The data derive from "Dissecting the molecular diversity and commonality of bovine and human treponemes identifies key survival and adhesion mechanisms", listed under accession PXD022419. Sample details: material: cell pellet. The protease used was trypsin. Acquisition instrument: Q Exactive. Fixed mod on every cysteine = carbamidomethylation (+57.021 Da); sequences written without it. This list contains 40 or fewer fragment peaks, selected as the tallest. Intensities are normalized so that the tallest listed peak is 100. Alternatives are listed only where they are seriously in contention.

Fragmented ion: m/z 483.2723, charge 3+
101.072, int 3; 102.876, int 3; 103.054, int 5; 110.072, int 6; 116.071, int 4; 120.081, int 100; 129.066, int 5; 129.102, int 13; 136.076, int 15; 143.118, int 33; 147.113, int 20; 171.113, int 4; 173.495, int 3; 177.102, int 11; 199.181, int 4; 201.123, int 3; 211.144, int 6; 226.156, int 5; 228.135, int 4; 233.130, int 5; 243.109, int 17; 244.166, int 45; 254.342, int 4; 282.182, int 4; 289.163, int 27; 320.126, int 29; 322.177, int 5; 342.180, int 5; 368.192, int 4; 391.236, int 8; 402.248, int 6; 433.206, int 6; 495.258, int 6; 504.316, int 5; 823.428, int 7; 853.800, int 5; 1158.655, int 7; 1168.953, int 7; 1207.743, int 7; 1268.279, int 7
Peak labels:
147.113 y1
244.166 y2
391.236 y3
504.316 y4
823.428 y7
171.113 b2
228.135 b3
129.102 y1-H2O
226.156 y2-H2O
495.258 b6-NH3
143.118 a2
101.072 int GA-CO
129.066 int GA
243.109 int GAN
320.126 int GFD
342.180 int GANV
433.206 int IGFD
120.081 imm(F)
Likeliest peptide: GLGANVIGFDLFPK
How sure: 0.50
Could also be: GLGANVIGFDIFPK (prob. 0.50)
Neutral mass: 1446.795 Da